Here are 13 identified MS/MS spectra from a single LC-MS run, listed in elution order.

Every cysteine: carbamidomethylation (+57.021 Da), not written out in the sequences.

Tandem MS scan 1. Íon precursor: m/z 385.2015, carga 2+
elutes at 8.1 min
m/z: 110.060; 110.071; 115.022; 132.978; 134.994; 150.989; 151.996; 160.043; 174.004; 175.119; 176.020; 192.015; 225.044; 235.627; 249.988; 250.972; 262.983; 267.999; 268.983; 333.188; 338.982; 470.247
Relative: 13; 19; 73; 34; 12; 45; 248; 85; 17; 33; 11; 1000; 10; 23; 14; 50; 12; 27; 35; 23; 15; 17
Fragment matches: 175.119 [y1 +R]; 333.188 [y3 +GT]; 470.247 [y4 +H]; 235.627 [y4++]; 110.071 [imm(H)]
Putative IDs:
1. ADLHGTR [strong]
Mass error: +0.8 ppm
Explained intensity: 6%

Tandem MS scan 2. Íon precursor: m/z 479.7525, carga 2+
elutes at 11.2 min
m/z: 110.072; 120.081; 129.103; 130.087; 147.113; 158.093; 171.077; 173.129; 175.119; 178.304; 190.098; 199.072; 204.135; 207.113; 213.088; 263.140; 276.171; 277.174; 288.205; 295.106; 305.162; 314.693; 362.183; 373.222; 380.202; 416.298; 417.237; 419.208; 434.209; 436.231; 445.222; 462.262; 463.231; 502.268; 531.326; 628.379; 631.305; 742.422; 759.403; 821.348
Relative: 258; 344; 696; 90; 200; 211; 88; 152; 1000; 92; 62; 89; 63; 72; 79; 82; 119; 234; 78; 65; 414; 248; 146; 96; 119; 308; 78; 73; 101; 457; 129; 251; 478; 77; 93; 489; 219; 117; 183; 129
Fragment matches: 147.113 [y1 +K]; 416.298 [y3 +LR]; 531.326 [y4 +D]; 628.379 [y5 +P]; 314.693 [y5++]; 742.422 [y6 +N]; 129.103 [y1-H2O]; 130.087 [y1-NH3]; 199.072 [b2-H2O]
Putative IDs:
1. ESNPDLRK [very strong]
Mass error: +2.6 ppm
Explained intensity: 28%

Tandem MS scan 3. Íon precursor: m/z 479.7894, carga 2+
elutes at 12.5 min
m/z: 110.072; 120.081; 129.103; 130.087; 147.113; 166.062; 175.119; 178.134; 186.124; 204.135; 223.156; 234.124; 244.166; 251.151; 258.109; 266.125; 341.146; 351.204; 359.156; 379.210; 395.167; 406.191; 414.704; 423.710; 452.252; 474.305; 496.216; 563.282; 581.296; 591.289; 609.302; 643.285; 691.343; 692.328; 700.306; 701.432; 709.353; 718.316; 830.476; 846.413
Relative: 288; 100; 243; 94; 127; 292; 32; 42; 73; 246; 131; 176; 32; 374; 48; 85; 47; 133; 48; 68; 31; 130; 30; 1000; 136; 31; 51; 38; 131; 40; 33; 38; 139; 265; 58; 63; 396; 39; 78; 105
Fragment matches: 175.119 [y1 +R]; 474.305 [y4 +LVS]; 701.432 [y6 +QV]; 830.476 [y7 +E]
Putative IDs:
1. KEQVLVSR [strong]
Mass error: +3.7 ppm
Explained intensity: 4%

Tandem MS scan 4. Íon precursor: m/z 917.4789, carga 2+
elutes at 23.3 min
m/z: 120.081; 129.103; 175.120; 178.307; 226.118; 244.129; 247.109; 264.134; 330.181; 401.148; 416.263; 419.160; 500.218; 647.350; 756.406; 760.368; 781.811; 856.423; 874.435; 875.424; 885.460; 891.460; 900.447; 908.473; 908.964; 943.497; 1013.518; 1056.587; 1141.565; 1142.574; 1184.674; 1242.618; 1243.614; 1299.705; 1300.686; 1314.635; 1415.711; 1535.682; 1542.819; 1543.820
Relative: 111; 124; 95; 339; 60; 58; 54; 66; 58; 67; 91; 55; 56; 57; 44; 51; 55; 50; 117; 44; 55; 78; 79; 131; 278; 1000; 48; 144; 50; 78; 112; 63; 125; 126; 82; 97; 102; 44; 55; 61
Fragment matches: 175.120 [y1 +R]; 647.350 [y6]; 943.497 [y9 +PAQ]; 1056.587 [y10 +I]; 1184.674 [y11 +K]; 1299.705 [y12 +D]; 1542.819 [y15 +GSV]; 891.460 [b8]; 419.160 [b4-NH3]; 760.368 [b7-H2O]; 874.435 [b8-NH3]; 264.134 [a2]; 908.473 [precursor-H2O++]; 908.964 [precursor-NH3++]; 244.129 [int DK]; 1543.820 [y15 isotope]
Putative IDs:
1. QYGSVDKIPAQAVSNTR [strong]
Mass error: +2.8 ppm
Explained intensity: 56%

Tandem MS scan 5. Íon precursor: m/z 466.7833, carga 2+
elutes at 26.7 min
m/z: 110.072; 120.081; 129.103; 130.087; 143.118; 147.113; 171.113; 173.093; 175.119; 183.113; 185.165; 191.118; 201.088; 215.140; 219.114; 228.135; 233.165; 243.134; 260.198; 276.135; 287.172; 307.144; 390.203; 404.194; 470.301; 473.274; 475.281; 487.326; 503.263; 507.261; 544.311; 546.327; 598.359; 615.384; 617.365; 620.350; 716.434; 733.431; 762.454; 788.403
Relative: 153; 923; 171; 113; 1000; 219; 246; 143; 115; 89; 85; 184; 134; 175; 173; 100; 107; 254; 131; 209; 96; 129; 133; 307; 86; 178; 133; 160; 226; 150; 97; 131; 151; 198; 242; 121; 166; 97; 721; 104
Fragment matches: 147.113 [y1 +K]; 260.198 [y2 +I]; 487.326 [y4 +QV]; 615.384 [y5 +Q]; 762.454 [y6 +F]; 171.113 [b2 +AV]; 129.103 [y1-H2O]; 130.087 [y1-NH3]; 470.301 [y4-NH3]; 598.359 [y5-NH3]; 143.118 [a2]; 228.135 [int QV]; 276.135 [int FQ]; 404.194 [int FQQ]; 503.263 [int VFQQ]; 120.081 [imm(F)]
Putative IDs:
1. AVFQQVIK [very strong]
Mass error: +3.2 ppm
Explained intensity: 59%

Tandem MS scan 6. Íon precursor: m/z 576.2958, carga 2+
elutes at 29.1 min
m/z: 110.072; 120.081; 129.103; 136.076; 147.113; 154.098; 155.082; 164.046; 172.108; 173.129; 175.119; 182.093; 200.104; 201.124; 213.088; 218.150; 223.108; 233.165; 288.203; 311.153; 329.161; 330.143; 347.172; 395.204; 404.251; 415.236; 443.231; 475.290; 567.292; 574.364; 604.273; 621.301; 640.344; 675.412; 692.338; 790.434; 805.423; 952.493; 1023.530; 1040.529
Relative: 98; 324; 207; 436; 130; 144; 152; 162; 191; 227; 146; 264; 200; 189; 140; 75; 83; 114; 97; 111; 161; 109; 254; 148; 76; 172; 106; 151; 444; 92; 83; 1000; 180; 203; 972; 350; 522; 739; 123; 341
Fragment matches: 175.119 [y1 +R]; 395.204 [y3 +GY]; 621.301 [y5 +PE]; 311.153 [y5++]; 692.338 [y6 +A]; 805.423 [y7 +I]; 952.493 [y8 +F]; 1023.530 [y9 +A]; 200.104 [b2 +QA]; 347.172 [b3 +F]; 604.273 [y5-NH3]; 182.093 [b2-H2O]; 329.161 [b3-H2O]; 330.143 [b3-NH3]; 443.231 [b4-NH3]; 172.108 [a2]; 567.292 [precursor-H2O++]; 120.081 [imm(F)]; 136.076 [imm(Y)]
Putative IDs:
1. QAFIAPEGYR [very strong]
Mass error: -0.1 ppm
Explained intensity: 65%

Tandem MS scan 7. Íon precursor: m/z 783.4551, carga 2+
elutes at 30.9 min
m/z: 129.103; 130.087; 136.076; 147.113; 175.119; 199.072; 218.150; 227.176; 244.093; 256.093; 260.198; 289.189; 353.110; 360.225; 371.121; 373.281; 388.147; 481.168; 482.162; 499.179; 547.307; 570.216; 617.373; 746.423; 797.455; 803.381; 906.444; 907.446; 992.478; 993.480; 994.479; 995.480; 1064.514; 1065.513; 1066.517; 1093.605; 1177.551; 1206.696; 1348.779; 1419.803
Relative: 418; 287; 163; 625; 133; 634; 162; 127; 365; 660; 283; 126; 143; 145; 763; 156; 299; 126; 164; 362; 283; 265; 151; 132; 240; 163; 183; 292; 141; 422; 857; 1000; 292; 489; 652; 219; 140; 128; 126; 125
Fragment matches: 147.113 [y1 +K]; 218.150 [y2 +A]; 289.189 [y3 +A]; 360.225 [y4 +A]; 227.176 [b2 +LL]; 797.455 [b7]; 1093.605 [b10 +PQA]; 547.307 [b10++]; 1206.696 [b11 +I]; 1348.779 [b13 +AA]; 1419.803 [b14 +A]; 129.103 [y1-H2O]; 130.087 [y1-NH3]
Putative IDs:
1. LLAIDRDPQAIAAAK [very strong]
Mass error: +1.2 ppm
Explained intensity: 24%

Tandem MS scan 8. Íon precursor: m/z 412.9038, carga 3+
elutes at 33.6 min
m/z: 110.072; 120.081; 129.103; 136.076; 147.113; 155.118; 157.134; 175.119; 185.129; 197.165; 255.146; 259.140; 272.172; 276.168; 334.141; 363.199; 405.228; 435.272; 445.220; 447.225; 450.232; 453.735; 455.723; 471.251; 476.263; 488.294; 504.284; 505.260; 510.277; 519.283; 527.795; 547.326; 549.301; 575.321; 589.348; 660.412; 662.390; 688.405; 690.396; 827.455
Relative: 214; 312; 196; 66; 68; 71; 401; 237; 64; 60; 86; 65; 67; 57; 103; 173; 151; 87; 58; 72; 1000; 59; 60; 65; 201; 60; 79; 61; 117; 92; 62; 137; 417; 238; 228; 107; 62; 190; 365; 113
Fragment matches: 175.119 [y1 +R]; 276.168 [y2 +T]; 363.199 [y3 +S]; 450.232 [y4 +S]; 549.301 [y5 +V]; 662.390 [y6 +L]; 504.284 [b4]; 575.321 [b5 +A]; 688.405 [b6 +L]; 259.140 [y2-NH3]; 547.326 [a5]; 660.412 [a6]; 334.141 [int DFA]; 447.225 [int IDFA]; 120.081 [imm(F)]
Putative IDs:
1. KIDFALVSSTR [very strong]
Mass error: +1.8 ppm
Explained intensity: 51%
Apparently also in the isolation window: AILNHTLGFPR (3+, m/z 413.57): 185.129 [b2]; 272.172 [y2]; 476.263 [y4]; 589.348 [y5]; 690.396 [y6]; 827.455 [y7]

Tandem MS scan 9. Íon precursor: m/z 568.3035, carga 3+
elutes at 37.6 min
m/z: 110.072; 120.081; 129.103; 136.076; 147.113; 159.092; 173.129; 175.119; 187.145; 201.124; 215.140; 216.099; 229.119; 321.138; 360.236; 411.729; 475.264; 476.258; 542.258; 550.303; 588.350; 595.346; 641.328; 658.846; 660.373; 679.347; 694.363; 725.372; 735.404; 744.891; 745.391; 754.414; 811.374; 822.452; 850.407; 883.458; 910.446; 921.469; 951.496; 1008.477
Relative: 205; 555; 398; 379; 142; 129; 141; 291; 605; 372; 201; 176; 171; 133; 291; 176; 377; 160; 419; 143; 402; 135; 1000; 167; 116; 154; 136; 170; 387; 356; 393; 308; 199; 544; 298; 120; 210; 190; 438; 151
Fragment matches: 175.119 [y1 +R]; 658.846 [y11++]; 694.363 [y12++ +A]; 744.891 [y13++ +T]; 215.140 [b2 +TL]; 187.145 [a2]; 745.391 [y13++ isotope]
Putative IDs:
1. TLTALEASLEKDQQR [strong]
Mass error: -0.6 ppm
Explained intensity: 19%

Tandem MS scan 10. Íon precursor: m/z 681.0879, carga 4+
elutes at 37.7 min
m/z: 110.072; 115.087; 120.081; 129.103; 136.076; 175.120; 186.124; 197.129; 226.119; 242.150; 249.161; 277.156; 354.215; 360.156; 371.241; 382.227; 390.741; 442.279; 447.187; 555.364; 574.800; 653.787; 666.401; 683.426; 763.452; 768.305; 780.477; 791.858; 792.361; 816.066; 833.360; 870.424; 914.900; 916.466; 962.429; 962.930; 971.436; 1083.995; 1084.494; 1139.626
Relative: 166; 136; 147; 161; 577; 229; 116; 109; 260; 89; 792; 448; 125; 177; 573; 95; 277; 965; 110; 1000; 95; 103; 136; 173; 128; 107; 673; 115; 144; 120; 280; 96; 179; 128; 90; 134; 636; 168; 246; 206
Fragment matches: 175.120 [y1 +R]; 371.241 [y3 +PV]; 186.124 [y3++]; 442.279 [y4 +A]; 555.364 [y5 +I]; 683.426 [y6 +Q]; 780.477 [y7 +P]; 390.741 [y7++]; 1139.626 [y10 +PFD]; 277.156 [b2 +IY]; 791.858 [b13++]; 971.436 [b16++ +PFD]; 1083.995 [b18++ +PQ]; 354.215 [y3-NH3]; 666.401 [y6-NH3]; 763.452 [y7-NH3]; 382.227 [y7-NH3++]; 962.429 [b16-H2O++]; 962.930 [b16-NH3++]; 249.161 [a2]; 197.129 [int PV]; 226.119 [int PQ]; 242.150 [int IQ]; 360.156 [int PFD]; 447.187 [int SPFD]; 110.072 [imm(H)]; 120.081 [imm(F)]; 136.076 [imm(Y)]; 792.361 [b13++ isotope]; 1084.494 [b18++ isotope]
Putative IDs:
1. IYIQNVDHCNTHSPFDPQIAPVR [strong]
Mass error: +3.5 ppm
Explained intensity: 87%

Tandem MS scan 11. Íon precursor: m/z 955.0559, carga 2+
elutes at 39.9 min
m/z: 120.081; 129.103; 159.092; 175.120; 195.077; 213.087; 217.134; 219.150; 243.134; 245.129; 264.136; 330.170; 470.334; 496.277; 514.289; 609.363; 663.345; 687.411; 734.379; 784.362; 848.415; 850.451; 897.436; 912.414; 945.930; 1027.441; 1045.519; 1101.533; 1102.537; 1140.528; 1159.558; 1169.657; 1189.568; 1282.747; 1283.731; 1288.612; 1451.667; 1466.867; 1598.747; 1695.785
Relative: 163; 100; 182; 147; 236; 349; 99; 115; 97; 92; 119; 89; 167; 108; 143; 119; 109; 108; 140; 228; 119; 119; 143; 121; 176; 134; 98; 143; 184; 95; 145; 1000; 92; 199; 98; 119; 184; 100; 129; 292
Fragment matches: 1169.657 [y12]; 1282.747 [y13 +L]; 1466.867 [y15 +AL]; 243.134 [b2 +LE]; 330.170 [b3 +S]; 514.289 [b5 +IA]; 129.103 [y1-H2O]; 496.277 [b5-H2O]; 609.363 [b6-H2O]
Putative IDs:
1. LESIALLPAGDKGPLSVTK [strong]
Mass error: +2.1 ppm
Explained intensity: 30%

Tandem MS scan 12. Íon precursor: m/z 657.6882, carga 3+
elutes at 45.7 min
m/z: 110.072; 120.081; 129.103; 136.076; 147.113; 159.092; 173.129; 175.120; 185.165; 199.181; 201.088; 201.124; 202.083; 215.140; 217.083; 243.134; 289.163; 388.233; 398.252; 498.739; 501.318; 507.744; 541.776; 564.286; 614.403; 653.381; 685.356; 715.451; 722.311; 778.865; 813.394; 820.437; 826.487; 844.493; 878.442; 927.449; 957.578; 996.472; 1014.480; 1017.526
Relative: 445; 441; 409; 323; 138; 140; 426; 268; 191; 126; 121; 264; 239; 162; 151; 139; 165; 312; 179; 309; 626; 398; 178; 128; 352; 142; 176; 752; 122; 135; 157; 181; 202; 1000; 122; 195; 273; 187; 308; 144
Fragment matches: 175.120 [y1 +R]; 289.163 [y2 +N]; 388.233 [y3 +V]; 501.318 [y4 +L]; 614.403 [y5 +L]; 715.451 [y6 +T]; 844.493 [y7 +E]; 957.578 [y8 +L]; 398.252 [b3 +IQR]; 653.381 [b6 +PSA]; 927.449 [b8 +CN]; 1014.480 [b9 +S]; 507.744 [b9++]; 564.286 [b10++ +L]; 826.487 [y7-H2O]; 996.472 [b9-H2O]; 498.739 [b9-H2O++]; 173.129 [int SL-CO]; 201.124 [int SL]; 202.083 [int NS]; 215.140 [int TL]; 243.134 [int LE]
Putative IDs:
1. IQRPSACNSLETLLVNR [very strong]
Mass error: +3.1 ppm
Explained intensity: 66%

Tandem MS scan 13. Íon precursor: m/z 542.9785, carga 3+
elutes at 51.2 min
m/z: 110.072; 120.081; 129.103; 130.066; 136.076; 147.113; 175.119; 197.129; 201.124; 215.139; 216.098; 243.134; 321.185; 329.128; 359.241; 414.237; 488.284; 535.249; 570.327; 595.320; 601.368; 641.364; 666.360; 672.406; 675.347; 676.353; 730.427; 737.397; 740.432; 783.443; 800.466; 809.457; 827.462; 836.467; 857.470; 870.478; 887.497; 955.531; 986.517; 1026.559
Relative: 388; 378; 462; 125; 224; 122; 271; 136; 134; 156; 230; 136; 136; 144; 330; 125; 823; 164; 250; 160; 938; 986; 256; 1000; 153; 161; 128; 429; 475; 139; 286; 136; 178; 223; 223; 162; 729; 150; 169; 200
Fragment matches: 175.119 [y1 +R]; 359.241 [y3 +LA]; 488.284 [y4 +E]; 601.368 [y5 +L]; 672.406 [y6 +A]; 800.466 [y7 +Q]; 887.497 [y8 +S]; 570.327 [b5]; 641.364 [b6 +A]; 321.185 [b6++]; 740.432 [b7 +V]; 827.462 [b8 +S]; 414.237 [b8++]; 955.531 [b9 +Q]; 1026.559 [b10 +A]; 783.443 [y7-NH3]; 870.478 [y8-NH3]; 809.457 [b8-H2O]; 215.139 [int LE-CO]; 216.098 [int SQ]; 243.134 [int LE]
Putative IDs:
1. KALEQAVSQALELAR [very strong]
Mass error: +2.2 ppm
Explained intensity: 65%

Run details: The peptides come from proteins digested with trypsin. Instrument used: Orbitrap Fusion Lumos. Fragmentation used: HCD.